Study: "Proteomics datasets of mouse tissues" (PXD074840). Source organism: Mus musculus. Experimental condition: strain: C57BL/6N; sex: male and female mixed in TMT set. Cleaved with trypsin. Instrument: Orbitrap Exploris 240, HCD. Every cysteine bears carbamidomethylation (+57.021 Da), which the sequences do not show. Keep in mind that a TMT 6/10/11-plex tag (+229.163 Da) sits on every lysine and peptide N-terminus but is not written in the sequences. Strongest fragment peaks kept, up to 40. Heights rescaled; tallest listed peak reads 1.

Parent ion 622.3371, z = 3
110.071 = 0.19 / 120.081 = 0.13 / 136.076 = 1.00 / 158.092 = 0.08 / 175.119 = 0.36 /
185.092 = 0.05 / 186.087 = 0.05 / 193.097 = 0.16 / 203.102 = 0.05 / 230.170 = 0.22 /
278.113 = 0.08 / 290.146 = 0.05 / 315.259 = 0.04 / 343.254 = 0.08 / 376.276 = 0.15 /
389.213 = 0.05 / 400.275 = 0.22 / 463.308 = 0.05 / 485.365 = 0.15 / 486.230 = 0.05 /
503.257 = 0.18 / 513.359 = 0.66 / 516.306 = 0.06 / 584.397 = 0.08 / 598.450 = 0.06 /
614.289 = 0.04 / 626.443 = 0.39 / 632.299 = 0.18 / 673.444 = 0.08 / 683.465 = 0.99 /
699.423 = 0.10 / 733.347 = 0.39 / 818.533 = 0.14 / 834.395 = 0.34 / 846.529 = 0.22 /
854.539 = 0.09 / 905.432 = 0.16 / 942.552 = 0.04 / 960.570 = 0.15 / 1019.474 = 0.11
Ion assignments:
y1: 175.12
y2: 290.15
y3: 389.21
y4: 503.26
y5: 632.30
y6: 733.35
y7: 834.40
y8: 905.43
y9: 1019.47
b1: 343.25
b2: 400.28
b3: 513.36
b4: 626.44
b5: 683.47
b6: 846.53
b7: 960.57
y1-NH3: 158.09
y4-NH3: 486.23
y5-H2O: 614.29
b7-H2O: 942.55
a1: 315.26
a3: 485.37
a4: 598.45
a6: 818.53
internal-TT-H2O: 185.09
internal-NA: 186.09
internal-TT: 203.10
internal-YN: 278.11
Y immonium: 136.08
whole tag: 230.17
Candidates, best first: {"IGLLGYNATTENVDR": "99%"}
Molecular formula: C78[13C]4H134N21[15N]O27; Precursor error: +0.1 ppm; Matched intensity: 86%; Backbone bonds with an ion: 14 of 14; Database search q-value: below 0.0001